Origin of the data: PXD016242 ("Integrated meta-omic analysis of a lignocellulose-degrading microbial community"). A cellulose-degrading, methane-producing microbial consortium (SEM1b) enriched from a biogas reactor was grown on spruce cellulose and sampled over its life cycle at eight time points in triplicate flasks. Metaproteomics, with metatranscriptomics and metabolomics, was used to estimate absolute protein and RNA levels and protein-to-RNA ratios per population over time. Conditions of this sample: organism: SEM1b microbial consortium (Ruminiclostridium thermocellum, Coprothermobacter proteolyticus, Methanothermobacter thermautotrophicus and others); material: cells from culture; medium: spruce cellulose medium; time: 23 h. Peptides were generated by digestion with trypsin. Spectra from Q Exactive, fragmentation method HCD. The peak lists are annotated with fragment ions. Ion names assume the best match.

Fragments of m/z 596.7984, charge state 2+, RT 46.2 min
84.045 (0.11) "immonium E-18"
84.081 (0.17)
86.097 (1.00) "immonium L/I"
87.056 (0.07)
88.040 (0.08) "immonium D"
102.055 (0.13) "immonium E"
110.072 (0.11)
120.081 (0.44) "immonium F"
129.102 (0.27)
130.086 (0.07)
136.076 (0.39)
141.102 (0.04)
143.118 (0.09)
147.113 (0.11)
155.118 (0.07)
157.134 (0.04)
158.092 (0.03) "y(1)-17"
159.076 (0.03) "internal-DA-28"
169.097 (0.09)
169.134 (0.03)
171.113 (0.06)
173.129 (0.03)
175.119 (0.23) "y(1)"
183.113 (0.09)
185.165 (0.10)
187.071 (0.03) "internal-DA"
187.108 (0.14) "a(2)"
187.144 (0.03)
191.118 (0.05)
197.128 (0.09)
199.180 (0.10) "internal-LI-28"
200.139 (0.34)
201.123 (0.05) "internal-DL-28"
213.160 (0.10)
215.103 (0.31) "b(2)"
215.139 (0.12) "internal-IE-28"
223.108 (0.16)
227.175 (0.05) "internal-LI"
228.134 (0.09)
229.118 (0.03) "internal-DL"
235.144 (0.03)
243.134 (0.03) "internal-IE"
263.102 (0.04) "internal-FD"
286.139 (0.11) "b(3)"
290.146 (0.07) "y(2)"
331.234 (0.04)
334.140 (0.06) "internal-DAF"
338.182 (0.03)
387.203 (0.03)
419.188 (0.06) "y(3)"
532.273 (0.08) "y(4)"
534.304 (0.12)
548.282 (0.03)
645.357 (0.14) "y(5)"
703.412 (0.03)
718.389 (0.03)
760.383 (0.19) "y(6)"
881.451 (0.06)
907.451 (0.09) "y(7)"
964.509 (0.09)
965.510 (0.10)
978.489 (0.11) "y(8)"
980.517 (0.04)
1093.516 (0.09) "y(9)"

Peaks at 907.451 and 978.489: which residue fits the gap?
They sit 71.038 apart, and that matches alanine (A) (residue mass 71.037).

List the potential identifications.
1. VDAFDLIEDR (confidence 99%)

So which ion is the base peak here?
You are looking at immonium L/I at m/z 86.097, which corresponds to the immonium ion of leucine or isoleucine.

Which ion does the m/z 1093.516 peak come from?
What appears at m/z 1093.516 is y(9), namely the last 9 residues (DAFDLIEDR), charge 1+.

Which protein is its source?
Polyferredoxin (ehbK, Q9V2Y0, Methanothermobacter thermautotrophicus), residues 105 to 114; it is shared, with other genes numbering 1.